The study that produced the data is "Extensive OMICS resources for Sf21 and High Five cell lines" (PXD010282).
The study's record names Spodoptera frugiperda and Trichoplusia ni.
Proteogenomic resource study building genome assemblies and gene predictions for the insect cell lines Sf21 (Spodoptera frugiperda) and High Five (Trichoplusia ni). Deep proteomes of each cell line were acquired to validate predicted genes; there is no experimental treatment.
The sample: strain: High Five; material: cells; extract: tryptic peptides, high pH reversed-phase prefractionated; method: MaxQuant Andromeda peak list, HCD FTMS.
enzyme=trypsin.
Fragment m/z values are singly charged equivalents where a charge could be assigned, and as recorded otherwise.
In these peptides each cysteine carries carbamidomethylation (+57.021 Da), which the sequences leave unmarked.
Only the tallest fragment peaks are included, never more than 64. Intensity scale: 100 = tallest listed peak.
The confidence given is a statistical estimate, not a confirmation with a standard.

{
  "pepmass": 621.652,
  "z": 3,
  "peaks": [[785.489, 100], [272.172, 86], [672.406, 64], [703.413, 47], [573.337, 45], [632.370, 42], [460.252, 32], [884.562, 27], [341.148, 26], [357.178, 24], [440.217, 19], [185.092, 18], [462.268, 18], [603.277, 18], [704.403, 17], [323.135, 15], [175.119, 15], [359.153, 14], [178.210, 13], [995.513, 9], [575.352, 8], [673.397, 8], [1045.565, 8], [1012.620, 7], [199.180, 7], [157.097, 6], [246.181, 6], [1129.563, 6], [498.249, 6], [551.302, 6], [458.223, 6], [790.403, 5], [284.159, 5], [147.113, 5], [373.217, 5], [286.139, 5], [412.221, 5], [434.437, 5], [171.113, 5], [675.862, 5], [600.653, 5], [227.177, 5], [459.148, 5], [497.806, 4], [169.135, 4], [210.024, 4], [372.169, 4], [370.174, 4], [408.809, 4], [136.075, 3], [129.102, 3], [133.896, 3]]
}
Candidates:
#1 SPVFSHVSATM(+15.99)AGLSTVR: 0.90
Formula: C80H131N23O26S; Calculated monoisotopic mass: 1861.9356 Da; Cleavages seen: 7 of 17; Observed mass: 1861.934 Da
Fragment matches: {"a2": 157.10, "y1": 175.12, "b2": 185.09, "b3": 284.16, "int FSH": 372.17, "y4": 462.27, "b10-H2O²⁺": 498.25, "y5": 575.35, "y6": 632.37, "y7": 703.41, "y15²⁺": 790.40, "b10-H2O": 995.51, "y11-CH4SO": 1045.57}